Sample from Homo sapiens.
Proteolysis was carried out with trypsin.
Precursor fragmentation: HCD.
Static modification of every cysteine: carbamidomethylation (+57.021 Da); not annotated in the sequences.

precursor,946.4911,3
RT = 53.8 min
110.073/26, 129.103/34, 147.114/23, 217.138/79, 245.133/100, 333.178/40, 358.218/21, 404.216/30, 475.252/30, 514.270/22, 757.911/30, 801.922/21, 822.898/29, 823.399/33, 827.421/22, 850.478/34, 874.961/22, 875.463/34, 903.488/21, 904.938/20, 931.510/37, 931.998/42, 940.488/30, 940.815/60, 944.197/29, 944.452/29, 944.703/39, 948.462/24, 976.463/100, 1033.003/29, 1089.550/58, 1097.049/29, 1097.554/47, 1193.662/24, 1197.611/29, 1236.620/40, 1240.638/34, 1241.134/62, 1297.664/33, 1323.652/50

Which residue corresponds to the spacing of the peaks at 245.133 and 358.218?
Gap 113.085: leucine or isoleucine (L/I), residue mass 113.084.

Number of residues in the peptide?
The peptide is 26 residues long.

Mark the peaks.
b2 = 245.133, y10 = 976.463, a2 = 217.138, p-NH3 3+ = 940.815, y11 = 1089.550, y13 = 1323.652, y20 2+ 13C = 1097.554, y3 = 333.178, y12 = 1236.620, b16 2+ = 931.510, b15 2+ 13C = 875.463, y1-H2O = 129.103, y16 2+ 13C = 823.399, y5 = 475.252, b13 2+ = 757.911, y4 = 404.216, p-H2O 3+ = 940.488, y16 2+ = 822.898, y19 2+ = 1033.003, y20 2+ = 1097.049, imm(H) = 110.073, b10 = 1193.662, y1 = 147.114, b5-H2O = 514.270, y23 3+ = 827.421, b15 2+ = 874.961, b3 = 358.218

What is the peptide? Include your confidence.
MLISSIKEKYPSHSFIGEESVAAGEK
Reliability: 0.99
Alternatives: none close